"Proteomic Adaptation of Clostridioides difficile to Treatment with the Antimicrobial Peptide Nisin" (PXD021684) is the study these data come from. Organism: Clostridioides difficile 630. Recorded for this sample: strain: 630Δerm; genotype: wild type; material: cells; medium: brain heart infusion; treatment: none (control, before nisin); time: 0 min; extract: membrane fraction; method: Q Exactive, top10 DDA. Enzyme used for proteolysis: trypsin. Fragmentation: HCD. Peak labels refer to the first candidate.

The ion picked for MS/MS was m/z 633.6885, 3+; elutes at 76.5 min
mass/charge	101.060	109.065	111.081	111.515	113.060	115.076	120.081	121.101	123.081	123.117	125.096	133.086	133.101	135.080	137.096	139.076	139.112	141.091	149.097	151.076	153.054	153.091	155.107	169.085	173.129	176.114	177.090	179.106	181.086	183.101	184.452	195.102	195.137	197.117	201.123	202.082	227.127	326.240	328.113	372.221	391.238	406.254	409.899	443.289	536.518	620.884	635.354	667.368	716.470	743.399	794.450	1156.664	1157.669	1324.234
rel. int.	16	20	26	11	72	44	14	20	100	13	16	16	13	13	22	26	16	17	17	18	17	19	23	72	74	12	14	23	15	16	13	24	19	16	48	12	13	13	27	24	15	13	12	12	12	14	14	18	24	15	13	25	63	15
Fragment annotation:
  391.238 y3
  716.470 y6
  1156.664 y10
  201.123 b2
  743.399 b7
  173.129 a2
Possible identities:
1. SIIDSNIPDDILIVMIK (prob. 0.90)
Formula: C85H147N19O27S; Cleavages seen: 4 of 16; From protein: Na(+)/H(+) antiporter (CD630_36160, Q181L8); Protein positions: 423-439; Neutral mass: 1898.044 Da; Order not fixed by the main ion series: S1-I2, I3-I7, P8-I11, L12-V14, M15-K17